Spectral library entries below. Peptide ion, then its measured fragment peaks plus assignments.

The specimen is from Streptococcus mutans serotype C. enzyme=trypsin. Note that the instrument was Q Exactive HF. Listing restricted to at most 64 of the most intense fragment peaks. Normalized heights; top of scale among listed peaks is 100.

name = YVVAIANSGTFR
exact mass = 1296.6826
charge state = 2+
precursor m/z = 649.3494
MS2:
101.071	7,
110.072	5,
120.081	6 "imm(F)",
129.102	30,
130.087	5,
136.076	93 "imm(Y)",
147.113	15,
155.117	4,
159.076	4 "int(GT)",
169.133	6,
171.113	14 "int(VA)",
175.120	15 "y1",
185.127	5 "int(AI)",
187.144	6,
197.129	6,
200.139	24,
201.124	6,
217.299	28,
217.318	6,
228.135	6,
235.144	100 "a2",
240.136	4,
256.165	4 "int(AIA)",
263.139	85 "b2",
270.182	6 "int(VVA)",
303.661	18,
362.205	25 "b3",
433.243	17 "b4",
567.289	7 "y5",
681.326	29 "y6",
730.352	4,
735.346	5 "y7-NH3",
752.368	79 "y7",
843.432	6,
865.451	57 "y8",
936.489	83 "y9",
1035.557	71 "y10",
1071.589	14
Estimated confidence: almost certain, 99%

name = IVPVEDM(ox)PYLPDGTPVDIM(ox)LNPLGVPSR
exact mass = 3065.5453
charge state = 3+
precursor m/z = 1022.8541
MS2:
213.086	6 "int(PD)",
217.237	26,
233.129	5 "int(PY-CO)",
261.124	7 "int(PY)",
270.107	4 "int(PDG)",
312.154	19 "int(PVD)",
342.175	4 "y3-NH3",
353.146	6,
359.202	100 "y3",
371.156	5 "int(PDGT)",
374.204	4 "int(PYL)",
425.234	4,
441.198	7 "int(PVED)",
458.270	6 "y4",
515.293	19 "y5",
572.270	5 "int(PVDIM(ox))",
588.229	6 "int(PVEDM(ox))",
664.285	5,
682.303	6,
725.431	53 "y7",
800.383	14 "b7",
839.472	31 "y8",
848.339	7,
897.438	5 "b8",
933.420	5,
952.553	20 "y9",
961.433	24,
1035.574	14,
1036.547	5,
1060.492	13 "b9",
1074.507	5,
1099.577	14 "y10",
1148.671	5 "y11-CH4SO",
1173.585	23 "b10",
1175.560	5,
1212.685	7 "y11",
1263.693	18,
1327.708	14 "y12",
1331.536	5,
1459.800	13,
1523.811	14 "y14",
1524.814	20 "y14 M+1",
1525.793	5
Estimated confidence: almost certain, 99%